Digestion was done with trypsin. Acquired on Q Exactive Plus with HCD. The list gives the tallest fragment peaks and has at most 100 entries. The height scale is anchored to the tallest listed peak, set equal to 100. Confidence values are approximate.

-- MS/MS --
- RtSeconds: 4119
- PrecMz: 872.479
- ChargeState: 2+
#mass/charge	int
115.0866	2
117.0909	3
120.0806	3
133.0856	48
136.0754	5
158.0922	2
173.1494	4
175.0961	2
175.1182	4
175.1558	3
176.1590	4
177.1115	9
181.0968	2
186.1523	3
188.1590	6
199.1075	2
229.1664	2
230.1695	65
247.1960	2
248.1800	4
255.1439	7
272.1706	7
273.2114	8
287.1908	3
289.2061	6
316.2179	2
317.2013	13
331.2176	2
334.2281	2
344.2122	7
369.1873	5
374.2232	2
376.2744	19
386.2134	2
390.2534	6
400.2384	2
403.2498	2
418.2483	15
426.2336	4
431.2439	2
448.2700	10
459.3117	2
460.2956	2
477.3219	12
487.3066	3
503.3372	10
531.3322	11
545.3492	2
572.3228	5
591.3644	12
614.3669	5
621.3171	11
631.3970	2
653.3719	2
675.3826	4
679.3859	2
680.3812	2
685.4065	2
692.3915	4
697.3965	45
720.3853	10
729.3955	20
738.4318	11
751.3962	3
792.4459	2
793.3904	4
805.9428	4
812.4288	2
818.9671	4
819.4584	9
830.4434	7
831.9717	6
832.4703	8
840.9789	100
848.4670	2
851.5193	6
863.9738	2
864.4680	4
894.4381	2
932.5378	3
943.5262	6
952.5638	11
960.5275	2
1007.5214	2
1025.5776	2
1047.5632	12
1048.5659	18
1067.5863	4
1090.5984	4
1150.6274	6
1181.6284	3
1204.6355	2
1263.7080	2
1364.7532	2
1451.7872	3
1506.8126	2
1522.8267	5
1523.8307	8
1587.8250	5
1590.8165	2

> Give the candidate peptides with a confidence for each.
(tmt)-GGSW(kyn)VVIDPTINPR
P(correct): 90%
Runners-up: none

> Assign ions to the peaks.
158.0922 y(1)-NH3; 175.1182 y(1); 230.1695 tag ion; 255.1439 y(2)-NH3; 272.1706 y(2); 287.1908 b(1); 316.2179 a(2); 344.2122 b(2); 369.1873 y(3)-NH3; 386.2134 y(3); 403.2498 a(3); 426.2336 internal PTIN; 431.2439 b(3); 621.3171 b(4); 679.3859 y(6)-H2O; 692.3915 a(5); 697.3965 y(6); 720.3853 b(5); 729.3955 y(13)^2+; 812.4288 y(7); 819.4584 b(6); 863.9738 precursor-NH3^2+; 932.5378 b(7); 1047.5632 b(8)

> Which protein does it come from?
Acetyl-CoA carboxylase 1 (Acaca, Q5SWU9), residues 2089 to 2102.

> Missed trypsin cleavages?
Zero missed sites.

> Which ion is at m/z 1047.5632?
That peak, m/z 1047.5632, is b(8): the first 8 residues (GGSWVVID), charge 1+.

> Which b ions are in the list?
b1, b2, b3, b4, b5, b6, b7 and b8.